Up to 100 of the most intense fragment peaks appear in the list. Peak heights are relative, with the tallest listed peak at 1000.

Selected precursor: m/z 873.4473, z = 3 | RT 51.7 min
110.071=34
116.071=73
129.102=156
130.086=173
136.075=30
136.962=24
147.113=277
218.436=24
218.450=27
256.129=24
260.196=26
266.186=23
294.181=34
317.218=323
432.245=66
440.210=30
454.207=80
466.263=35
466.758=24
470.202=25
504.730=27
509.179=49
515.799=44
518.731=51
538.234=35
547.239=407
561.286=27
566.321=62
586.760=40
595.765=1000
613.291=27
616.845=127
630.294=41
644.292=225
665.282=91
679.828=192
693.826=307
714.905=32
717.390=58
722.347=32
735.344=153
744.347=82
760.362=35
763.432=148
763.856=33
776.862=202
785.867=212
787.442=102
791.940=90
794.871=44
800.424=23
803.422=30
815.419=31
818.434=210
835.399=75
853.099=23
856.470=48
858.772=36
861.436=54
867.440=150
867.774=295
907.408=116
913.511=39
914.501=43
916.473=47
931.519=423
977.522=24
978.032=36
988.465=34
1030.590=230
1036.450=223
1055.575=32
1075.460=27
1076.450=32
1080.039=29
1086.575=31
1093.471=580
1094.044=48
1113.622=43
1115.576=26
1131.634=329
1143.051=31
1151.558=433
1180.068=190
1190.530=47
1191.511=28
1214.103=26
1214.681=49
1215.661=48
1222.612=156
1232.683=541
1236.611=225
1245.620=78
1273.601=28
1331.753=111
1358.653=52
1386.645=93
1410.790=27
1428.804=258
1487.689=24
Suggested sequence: C[+39.9949]DLHRLEEGPPVTTVLTREDGLK
Chance of being right: 70%
Also possible: something unlisted 30%
Observed mass: 2617.320 Da
Assigned peaks: 110.07 -> imm(H), 129.10 -> y(1)-18, 130.09 -> y(1)-17, 147.11 -> y(1), 260.20 -> y(2), 294.18 -> int PPV, 317.22 -> y(3), 432.25 -> y(4), 454.21 -> b(7)^2+, 466.26 -> y(8)^2+, 509.18 -> b(4), 515.80 -> y(9)^2+, 518.73 -> b(8)^2+, 538.23 -> b(9)-18^2+, 547.24 -> b(9)^2+, 561.29 -> y(5), 566.32 -> y(10)^2+, 586.76 -> b(10)-18^2+, 595.77 -> b(10)^2+, 616.85 -> y(11)^2+, 644.29 -> b(11)^2+, 665.28 -> b(5), 693.83 -> b(12)^2+, 714.91 -> y(13)^2+, 717.39 -> y(6), 735.34 -> b(13)-18^2+, 744.35 -> b(13)^2+, 763.43 -> y(14)^2+, 785.87 -> b(14)-18^2+, 791.94 -> y(15)^2+, 794.87 -> b(14)^2+, 800.42 -> y(7)-18, 818.43 -> y(7), 835.40 -> b(15)-18^2+, 856.47 -> y(16)^2+, 867.44 -> p-18^3+, 867.77 -> p-17^3+, 907.41 -> b(7), 913.51 -> y(8)-18, 914.50 -> y(8)-17, 931.52 -> y(8), 977.52 -> y(18)^2+, 978.03 -> y(18)^2+ iso1, 1030.59 -> y(9), 1036.45 -> b(8), 1055.58 -> y(19)^2+, 1075.46 -> b(9)-18, 1076.45 -> b(9)-17, 1093.47 -> b(9), 1094.04 -> b(19)^2+, 1113.62 -> y(10)-18, 1131.63 -> y(10), 1143.05 -> b(20)-17^2+, 1151.56 -> b(20)^2+, 1180.07 -> b(21)^2+, 1190.53 -> b(10), 1214.68 -> y(11)-18, 1215.66 -> y(11)-17, 1232.68 -> y(11), 1236.61 -> b(22)^2+, 1331.75 -> y(12), 1358.65 -> a(12), 1386.65 -> b(12), 1410.79 -> y(13)-18, 1428.80 -> y(13), 1487.69 -> b(13)

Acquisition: The biological material was derived from Homo sapiens. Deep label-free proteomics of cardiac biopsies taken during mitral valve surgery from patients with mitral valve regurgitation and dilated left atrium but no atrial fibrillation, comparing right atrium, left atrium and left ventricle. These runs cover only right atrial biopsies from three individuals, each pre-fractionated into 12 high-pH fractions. The sample: material: right atrium biopsy; clinical group: mitral valve regurgitation; fraction: 10. Digestion enzyme: trypsin. Data were collected with HCD fragmentation on Q Exactive.